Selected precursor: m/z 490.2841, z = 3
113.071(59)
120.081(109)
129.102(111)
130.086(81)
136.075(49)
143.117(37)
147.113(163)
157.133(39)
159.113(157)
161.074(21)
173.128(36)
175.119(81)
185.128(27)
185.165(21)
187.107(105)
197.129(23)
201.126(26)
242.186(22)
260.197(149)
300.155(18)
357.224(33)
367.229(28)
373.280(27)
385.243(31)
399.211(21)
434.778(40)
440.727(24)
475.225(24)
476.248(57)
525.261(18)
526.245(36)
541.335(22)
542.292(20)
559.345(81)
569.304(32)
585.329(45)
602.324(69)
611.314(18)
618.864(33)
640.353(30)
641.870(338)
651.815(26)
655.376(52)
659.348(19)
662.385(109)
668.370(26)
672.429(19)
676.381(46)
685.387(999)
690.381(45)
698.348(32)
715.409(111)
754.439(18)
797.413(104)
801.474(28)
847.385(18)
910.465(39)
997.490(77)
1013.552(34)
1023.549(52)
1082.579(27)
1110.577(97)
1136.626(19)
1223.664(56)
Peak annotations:
mz,ion
129.10,y1-18
130.09,y1-17
147.11,y1
157.13,AI-28 internal
159.11,a2
185.13,AI internal
187.11,b2
242.19,y2-18
260.20,y2
300.16,IS(fo)A internal
357.22,SIR internal
373.28,y3
399.21,b7^2
541.34,y5-18
559.35,y5
585.33,y10^2
641.87,y11^2
668.37,b6
672.43,y6
676.38,y12-18^2
685.39,y12^2
797.41,b7
801.47,y7
1013.55,y9
Rank 1: VSIRPDEIS(fo)AILK
Confidence: 0.90
Elemental formula: C65H113N17O21; Calculated mass: 1467.8297 Da; Share of listed intensity explained: 61%; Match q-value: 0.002; Observed mass: 1467.830 Da; Stretches of unproven order: P5-D6, S9-A10

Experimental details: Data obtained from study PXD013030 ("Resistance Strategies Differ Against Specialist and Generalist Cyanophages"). Recorded for this sample: organism: Synechococcus; treatment: cyanophage infection. The proteins were cleaved with trypsin. The fragmentation method was HCD, and the measurements were made on Q Exactive.